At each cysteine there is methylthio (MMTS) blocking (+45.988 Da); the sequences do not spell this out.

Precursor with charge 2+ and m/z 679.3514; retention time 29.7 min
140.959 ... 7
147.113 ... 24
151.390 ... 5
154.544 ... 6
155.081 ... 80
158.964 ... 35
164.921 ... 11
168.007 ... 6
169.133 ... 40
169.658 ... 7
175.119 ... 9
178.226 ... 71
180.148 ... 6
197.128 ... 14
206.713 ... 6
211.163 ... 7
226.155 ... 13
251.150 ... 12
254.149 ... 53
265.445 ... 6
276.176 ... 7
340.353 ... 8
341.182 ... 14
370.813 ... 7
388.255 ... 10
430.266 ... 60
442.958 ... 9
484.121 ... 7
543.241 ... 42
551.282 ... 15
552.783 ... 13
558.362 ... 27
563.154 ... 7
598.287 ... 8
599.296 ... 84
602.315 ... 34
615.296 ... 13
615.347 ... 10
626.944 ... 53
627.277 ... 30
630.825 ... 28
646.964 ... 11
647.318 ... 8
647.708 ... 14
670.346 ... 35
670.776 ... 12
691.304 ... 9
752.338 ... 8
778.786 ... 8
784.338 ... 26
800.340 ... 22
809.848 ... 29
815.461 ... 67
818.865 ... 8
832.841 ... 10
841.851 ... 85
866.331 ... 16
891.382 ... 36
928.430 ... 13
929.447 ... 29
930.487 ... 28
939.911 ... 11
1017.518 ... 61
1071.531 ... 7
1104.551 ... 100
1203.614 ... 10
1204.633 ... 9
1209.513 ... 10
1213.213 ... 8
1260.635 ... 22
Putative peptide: PGVSSDGAEKPSVK
Probability correct: 0.99
Lower-ranked matches: none
Molecular formula: C57H96N16O22 | Theoretical neutral mass: 1356.6885 Da | Bond coverage: 9 of 13 | Taxon: Mus musculus
Marked peaks: 147.113 y1; 155.081 b2; 226.155 a3; 254.149 b3; 341.182 b4; 430.266 y4; 543.241 b6; 552.783 y11^2+; 558.362 y5; 602.315 y12^2+; 630.825 y13^2+; 670.346 precursor-H2O^2+; 800.340 b9; 815.461 y8; 928.430 b10; 930.487 y9; 1017.518 y10; 1104.551 y11; 1203.614 y12; 1260.635 y13

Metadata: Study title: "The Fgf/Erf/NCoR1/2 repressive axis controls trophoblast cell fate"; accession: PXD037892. Source species: Mus musculus. Sample conditions: strain: TSGFP trophoblast stem cell line; material: trophoblast stem cells; genotype: Tbl1x-3xFlag overexpression; treatment: PD0325901; dose: 3 µM; extract: anti-FLAG co-immunoprecipitation of nuclear extract, on-bead digest; method: Orbitrap Fusion Lumos. The protein sample was treated with trypsin for digestion. Ions fragmented via HCD.